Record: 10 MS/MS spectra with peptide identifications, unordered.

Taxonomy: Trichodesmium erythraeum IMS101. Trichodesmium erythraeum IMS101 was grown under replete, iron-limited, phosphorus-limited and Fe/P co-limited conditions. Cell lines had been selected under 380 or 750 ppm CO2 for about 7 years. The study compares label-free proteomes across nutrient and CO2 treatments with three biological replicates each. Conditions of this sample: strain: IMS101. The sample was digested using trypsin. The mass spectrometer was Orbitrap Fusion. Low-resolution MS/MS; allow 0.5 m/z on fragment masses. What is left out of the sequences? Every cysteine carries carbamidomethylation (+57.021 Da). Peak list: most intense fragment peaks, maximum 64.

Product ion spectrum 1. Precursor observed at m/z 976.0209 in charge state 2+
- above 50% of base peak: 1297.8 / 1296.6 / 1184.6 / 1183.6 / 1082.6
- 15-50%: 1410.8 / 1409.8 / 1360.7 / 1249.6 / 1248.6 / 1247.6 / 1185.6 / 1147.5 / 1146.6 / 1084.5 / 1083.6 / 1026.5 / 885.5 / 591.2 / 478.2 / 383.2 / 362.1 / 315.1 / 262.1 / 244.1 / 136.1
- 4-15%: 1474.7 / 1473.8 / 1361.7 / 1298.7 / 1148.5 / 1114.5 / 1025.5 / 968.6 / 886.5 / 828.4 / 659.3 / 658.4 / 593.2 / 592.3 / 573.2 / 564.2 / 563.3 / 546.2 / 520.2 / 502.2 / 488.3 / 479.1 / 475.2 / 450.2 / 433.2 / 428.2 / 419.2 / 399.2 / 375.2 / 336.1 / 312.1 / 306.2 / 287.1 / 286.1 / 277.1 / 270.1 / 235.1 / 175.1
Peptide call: GDAAYLITGGM(+15.99)GGLGLLISR, probability 99%
Assignments: y1 (175.1) | y2 (262.1) | y3 (375.2) | y4 (488.3) | y6 (658.4) | y8 (828.4) | y9 (885.5) | y12 (1146.6) | y13 (1247.6) | y14 (1360.7) | y15 (1473.8) | b3 (244.1) | b4 (315.1) | b5 (478.2) | b6 (591.2) | b6-H2O (573.2) | a4 (287.1) | a5 (450.2) | a6 (563.3) | immonium Y (136.1) | b6 13C (592.3) | y9 13C (886.5) | y12 13C (1147.5) | y14 13C (1361.7) | y15 13C (1474.7)

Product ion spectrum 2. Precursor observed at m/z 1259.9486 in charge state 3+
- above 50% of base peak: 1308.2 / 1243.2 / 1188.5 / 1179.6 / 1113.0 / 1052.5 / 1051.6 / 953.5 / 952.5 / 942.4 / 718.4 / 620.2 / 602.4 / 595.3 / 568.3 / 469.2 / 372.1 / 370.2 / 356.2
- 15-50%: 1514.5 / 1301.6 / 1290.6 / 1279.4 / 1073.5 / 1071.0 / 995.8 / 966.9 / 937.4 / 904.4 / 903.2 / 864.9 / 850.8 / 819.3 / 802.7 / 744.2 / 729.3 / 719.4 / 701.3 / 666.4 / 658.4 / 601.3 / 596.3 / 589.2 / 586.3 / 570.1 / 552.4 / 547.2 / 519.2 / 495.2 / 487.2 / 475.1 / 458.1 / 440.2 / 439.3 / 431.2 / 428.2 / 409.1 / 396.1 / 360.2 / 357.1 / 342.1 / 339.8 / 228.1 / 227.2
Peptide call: IQQVVNAQGANVDYEEFIDNQTLHVSQAAWFSR, probability 90%
Assignments: y3 (409.1) | y4 (595.3) | y5 (666.4) | y8 (952.5) | y9 (1051.6) | y10 (1188.5) | y11 (1301.6) | y16²⁺ (937.4) | b3 (370.2) | b4 (469.2) | b5 (568.3) | a3 (342.1) | b21-H2O²⁺ or y31³⁺ (1179.6) | y9 13C (1052.5)

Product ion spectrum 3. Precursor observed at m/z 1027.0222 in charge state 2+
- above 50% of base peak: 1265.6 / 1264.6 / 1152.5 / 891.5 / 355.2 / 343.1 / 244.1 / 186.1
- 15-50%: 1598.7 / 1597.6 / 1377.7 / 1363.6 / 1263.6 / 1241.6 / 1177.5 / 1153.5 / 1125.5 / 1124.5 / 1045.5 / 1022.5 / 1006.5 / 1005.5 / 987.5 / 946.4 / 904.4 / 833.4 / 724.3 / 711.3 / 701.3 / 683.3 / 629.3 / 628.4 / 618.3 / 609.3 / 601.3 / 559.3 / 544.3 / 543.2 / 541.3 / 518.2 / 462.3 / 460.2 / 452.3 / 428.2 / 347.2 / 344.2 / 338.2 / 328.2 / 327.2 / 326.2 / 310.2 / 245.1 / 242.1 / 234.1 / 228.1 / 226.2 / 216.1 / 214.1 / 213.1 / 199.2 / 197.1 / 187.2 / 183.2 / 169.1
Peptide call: NEVLSFVNQGLQDFSISR, probability 99%
Assignments: y4 (462.3) | y5 (609.3) | y6 (724.3) | y9 (1022.5) | y11 (1264.6) | y12 (1363.6) | y14 (1597.6) | b2 (244.1) | b3 (343.1) | b5 (543.2) | b3-NH3 (326.2) | a2 (216.1) | a4 (428.2) | y11 13C (1265.6) | y14 13C (1598.7)

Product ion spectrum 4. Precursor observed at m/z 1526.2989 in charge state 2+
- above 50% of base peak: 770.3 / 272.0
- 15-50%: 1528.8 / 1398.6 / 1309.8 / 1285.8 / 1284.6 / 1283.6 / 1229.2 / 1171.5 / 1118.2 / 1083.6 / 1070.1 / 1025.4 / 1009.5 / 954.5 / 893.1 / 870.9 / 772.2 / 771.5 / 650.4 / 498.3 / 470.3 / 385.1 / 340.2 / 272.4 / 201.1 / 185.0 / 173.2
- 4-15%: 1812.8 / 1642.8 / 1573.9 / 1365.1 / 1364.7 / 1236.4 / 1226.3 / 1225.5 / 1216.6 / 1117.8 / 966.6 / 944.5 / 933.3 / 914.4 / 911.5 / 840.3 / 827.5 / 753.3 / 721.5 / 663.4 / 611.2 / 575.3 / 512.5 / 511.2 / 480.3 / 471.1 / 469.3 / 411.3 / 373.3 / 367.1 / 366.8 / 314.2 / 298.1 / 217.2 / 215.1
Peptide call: SLALLPFPEASLGDIEDLSEALPLQQER, probability 90%
Assignments: y6 (770.3) | y8 (954.5) | y9 (1083.6) | y11 (1283.6) | y12 (1398.6) | y16 (1812.8) | y22²⁺ (1229.2) | b2 (201.1) | b3 (272.0) | b4 (385.1) | b5 (498.3) | y6-NH3 (753.3) | b4-H2O (367.1) | b5-H2O (480.3) | a2 (173.2) | a5 (470.3) | y6 13C (771.5) | y11 13C (1284.6)

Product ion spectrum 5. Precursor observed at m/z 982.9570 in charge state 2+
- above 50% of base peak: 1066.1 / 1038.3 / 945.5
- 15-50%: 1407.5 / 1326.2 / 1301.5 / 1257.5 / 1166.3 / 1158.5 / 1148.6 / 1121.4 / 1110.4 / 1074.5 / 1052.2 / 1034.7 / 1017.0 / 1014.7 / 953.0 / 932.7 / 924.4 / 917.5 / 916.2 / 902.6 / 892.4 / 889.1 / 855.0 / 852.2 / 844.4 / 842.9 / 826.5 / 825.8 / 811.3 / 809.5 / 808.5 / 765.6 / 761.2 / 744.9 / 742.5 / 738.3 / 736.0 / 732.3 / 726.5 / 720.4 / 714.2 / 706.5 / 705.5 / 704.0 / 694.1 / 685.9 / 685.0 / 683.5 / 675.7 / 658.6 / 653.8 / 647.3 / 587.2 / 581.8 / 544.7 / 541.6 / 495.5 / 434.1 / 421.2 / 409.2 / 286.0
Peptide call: ETLTLEGM(+15.99)ETSMSNLHR, probability 90%
Assignments: y7 (844.4) | y8 (945.5) | y9 (1074.5) | y12 (1407.5) | b10 (1121.4) | y7-H2O (826.5) | b7-H2O (726.5)

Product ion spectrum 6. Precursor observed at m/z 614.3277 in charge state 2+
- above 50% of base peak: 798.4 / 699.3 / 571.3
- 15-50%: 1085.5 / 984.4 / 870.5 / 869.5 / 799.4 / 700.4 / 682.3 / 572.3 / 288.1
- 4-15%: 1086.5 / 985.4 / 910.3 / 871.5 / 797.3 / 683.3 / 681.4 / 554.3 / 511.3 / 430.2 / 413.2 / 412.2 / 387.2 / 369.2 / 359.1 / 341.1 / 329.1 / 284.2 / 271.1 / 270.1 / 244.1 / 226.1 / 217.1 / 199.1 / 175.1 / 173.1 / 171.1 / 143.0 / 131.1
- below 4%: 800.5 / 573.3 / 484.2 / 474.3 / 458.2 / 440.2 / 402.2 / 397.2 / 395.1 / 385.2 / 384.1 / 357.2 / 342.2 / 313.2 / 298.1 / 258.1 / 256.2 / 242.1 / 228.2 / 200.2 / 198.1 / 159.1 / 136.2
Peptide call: AATDAVQPWLR, probability 99%
Assignments: y1 (175.1) | y2 (288.1) | y3 (474.3) | y4 (571.3) | y5 (699.3) | y6 (798.4) | y7 (869.5) | y8 (984.4) | y9 (1085.5) | b2 (143.0) | b3 (244.1) | b4 (359.1) | b5 (430.2) | y2-H2O (270.1) | y4-NH3 (554.3) | y5-H2O (681.4) | y5-NH3 (682.3) | b3-H2O (226.1) | b4-H2O (341.1) | b5-H2O (412.2) | b6-H2O (511.3) | immonium W (159.1) | y4 13C (572.3) | y5-NH3 13C (683.3) | y5 13C (700.4) | y6 13C (799.4) | y7 13C (870.5) | y8 13C (985.4) | y9 13C (1086.5)

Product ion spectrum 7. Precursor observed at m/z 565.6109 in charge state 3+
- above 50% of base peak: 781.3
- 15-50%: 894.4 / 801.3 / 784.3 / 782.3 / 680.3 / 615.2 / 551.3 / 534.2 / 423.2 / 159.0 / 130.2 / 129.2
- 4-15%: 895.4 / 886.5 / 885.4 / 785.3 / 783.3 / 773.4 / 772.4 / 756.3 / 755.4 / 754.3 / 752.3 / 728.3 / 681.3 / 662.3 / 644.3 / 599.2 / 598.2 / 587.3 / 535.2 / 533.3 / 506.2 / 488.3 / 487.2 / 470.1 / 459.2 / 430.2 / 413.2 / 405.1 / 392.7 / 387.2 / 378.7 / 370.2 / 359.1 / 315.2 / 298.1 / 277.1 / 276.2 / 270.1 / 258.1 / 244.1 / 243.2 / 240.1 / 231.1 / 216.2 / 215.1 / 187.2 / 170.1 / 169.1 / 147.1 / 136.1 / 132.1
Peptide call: WKDQGWITEQFEK, probability 99%
Assignments: y1 (147.1) | y2 (276.2) | y3 (423.2) | y4 (551.3) | y5 (680.3) | y6 (781.3) | y7 (894.4) | b2 (315.2) | b3 (430.2) | b5 (615.2) | b6 (801.3) | y2-H2O (258.1) | y3-H2O (405.1) | y4-H2O (533.3) | y4-NH3 (534.2) | b2-NH3 (298.1) | b3-NH3 (413.2) | a5 (587.3) | immonium W (159.0) | y4-NH3 13C (535.2) | y5 13C (681.3) | y6 13C (782.3) | y7 13C (895.4)

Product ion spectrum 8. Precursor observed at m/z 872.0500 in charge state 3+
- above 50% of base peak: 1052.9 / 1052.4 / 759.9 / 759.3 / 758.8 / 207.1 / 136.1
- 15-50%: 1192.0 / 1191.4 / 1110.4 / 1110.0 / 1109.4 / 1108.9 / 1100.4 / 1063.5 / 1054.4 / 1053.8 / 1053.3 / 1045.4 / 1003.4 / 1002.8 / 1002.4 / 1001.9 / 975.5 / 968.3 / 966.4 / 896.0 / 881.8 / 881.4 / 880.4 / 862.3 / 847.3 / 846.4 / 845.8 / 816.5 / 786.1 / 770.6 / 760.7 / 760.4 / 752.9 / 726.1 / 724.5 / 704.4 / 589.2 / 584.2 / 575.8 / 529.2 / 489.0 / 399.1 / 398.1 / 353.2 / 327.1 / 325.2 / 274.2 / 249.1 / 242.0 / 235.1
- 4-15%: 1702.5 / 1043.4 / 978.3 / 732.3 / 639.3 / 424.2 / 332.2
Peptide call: AYYLTANEGDSRDYDNFSEEVR, probability 90%
Assignments: y2 (274.2) | y7 (880.4) | y12²⁺ (759.3) | y13²⁺ (816.5) | y17²⁺ (1002.4) | y18²⁺ (1052.4) | y19²⁺ (1109.4) | b2 (235.1) | b3 (398.1) | y7-H2O (862.3) | y18-H2O²⁺ (1043.4) | a2 (207.1) | b11-H2O²⁺ or a5 (584.2) | y16²⁺ or b9-NH3 (966.4) | immonium Y (136.1) | y7 13C (881.4)

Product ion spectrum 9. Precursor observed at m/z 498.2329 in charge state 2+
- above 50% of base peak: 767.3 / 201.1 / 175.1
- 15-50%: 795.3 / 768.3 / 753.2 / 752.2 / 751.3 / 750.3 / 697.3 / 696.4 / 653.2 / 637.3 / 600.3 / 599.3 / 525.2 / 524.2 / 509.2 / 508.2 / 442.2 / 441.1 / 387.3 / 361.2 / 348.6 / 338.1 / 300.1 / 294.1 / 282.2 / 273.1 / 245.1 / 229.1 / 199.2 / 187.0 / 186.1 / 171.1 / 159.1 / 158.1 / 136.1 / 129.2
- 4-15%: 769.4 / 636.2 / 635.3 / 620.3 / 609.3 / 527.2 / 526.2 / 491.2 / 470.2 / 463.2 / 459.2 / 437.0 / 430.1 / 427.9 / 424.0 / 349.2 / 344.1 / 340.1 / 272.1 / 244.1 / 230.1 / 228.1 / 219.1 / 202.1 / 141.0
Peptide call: DLNEWYR, probability 99%
Assignments: y1 (175.1) | y2 (338.1) | y3 (524.2) | y4 (653.2) | y5 (767.3) | b2 (229.1) | y1-NH3 (158.1) | y4-H2O (635.3) | y5-NH3 (750.3) | a2 (201.1) | immonium Y (136.1) | immonium W (159.1) | y5 13C (768.3)

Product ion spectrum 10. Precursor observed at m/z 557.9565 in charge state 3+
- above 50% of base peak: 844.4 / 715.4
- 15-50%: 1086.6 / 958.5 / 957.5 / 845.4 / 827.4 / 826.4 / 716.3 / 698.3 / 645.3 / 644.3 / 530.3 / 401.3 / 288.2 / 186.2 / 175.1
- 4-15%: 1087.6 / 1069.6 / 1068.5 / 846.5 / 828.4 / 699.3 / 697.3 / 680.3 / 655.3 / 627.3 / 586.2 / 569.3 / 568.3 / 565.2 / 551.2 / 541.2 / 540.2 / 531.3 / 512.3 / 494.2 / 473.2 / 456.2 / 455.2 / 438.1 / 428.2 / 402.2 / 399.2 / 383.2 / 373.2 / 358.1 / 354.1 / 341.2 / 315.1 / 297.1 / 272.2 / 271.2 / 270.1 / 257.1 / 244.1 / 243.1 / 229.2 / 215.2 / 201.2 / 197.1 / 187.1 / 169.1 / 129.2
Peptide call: GQATDIEIEANEILR, probability 99%
Assignments: y1 (175.1) | y2 (288.2) | y3 (401.3) | y3²⁺ (201.2) | y4 (530.3) | y5 (644.3) | y6 (715.4) | y7 (844.4) | y9 (1086.6) | b2 (186.2) | b3 (257.1) | b5 (473.2) | b6 (586.2) | y2-H2O (270.1) | y3-H2O (383.2) | y4-H2O (512.3) | b2-NH3 (169.1) | b4-NH3 (341.2) | b5-H2O (455.2) | b6-H2O (568.3) | a3 (229.2) | b4 or b7²⁺ (358.1) | y5-NH3 or b12-H2O²⁺ (627.3) | b7-H2O or y6-H2O (697.3) | b7-NH3 or y6-NH3 (698.3) | b9 or y8 (957.5) | y3 13C (402.2) | y4 13C (531.3) | y5 13C (645.3) | y6 13C (716.3) | y7 13C (845.4) | y9 13C (1087.6)